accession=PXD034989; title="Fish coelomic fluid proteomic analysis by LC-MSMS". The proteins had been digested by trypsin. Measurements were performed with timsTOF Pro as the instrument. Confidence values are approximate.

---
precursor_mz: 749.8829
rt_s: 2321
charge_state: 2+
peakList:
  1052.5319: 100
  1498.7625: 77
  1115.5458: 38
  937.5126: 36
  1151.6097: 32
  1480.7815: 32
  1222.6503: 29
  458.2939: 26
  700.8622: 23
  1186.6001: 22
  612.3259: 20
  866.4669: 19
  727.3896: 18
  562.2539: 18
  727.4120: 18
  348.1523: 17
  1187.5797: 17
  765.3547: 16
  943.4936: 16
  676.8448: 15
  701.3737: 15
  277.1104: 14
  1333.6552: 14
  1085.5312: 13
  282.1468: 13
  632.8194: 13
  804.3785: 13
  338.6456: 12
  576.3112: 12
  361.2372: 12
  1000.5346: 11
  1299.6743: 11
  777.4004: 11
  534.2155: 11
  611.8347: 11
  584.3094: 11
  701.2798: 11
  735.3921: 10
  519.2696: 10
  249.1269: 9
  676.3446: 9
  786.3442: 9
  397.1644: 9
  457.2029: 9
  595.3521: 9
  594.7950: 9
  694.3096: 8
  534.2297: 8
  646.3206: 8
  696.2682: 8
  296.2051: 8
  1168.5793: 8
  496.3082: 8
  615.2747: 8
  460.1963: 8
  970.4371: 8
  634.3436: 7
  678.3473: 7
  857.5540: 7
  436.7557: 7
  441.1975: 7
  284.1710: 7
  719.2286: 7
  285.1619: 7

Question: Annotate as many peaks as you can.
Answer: 249.1269 [a2] | 348.1523 [b3] | 458.2939 [y4] | 562.2539 [b5] | 576.3112 [y11++] | 595.3521 [y5] | 611.8347 [y12++] | 615.2747 [b6-H2O] | 676.3446 [y13++] | 676.8448 [y13++ isotope] | 866.4669 [y8] | 937.5126 [y9] | 1052.5319 [y10] | 1151.6097 [y11] | 1222.6503 [y12] | 1333.6552 [y13-H2O] | 1498.7625 [p]

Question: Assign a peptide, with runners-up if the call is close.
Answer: FEAVDADGVHPITK
Probability: 0.99
Competing matches: none found